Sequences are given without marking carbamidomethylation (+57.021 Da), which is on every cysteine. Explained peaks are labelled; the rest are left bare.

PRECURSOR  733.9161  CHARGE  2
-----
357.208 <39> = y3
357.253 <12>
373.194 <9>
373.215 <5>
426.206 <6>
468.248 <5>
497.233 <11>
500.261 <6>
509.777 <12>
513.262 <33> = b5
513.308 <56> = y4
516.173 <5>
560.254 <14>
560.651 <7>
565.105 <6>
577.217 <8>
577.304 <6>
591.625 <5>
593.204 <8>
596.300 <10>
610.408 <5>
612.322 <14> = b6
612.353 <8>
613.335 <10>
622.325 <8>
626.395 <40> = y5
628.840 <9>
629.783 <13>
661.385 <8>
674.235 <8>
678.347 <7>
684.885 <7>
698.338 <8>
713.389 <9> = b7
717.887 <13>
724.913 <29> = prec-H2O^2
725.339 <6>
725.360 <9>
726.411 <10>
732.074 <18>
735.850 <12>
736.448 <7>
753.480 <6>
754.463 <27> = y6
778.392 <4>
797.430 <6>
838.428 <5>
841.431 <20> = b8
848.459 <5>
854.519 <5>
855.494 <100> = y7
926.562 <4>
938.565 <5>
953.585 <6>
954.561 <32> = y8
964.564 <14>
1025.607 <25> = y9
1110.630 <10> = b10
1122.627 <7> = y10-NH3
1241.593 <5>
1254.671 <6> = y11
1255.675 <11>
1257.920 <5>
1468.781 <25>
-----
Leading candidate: VLDNAVTQIRPLQ, 99%
Calculated monoisotopic mass: 1465.8253 Da
Precursor mass error: -5.2 ppm
Matched intensity: 52%
Bonds covered: 8 of 12
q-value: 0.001
Termini: one end was not made by the enzyme
Stretches of unproven order: V1-L2, D3-N4, P11-Q13

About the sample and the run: Protease: trypsin. MS/MS on timsTOF Pro, fragmentation by CID.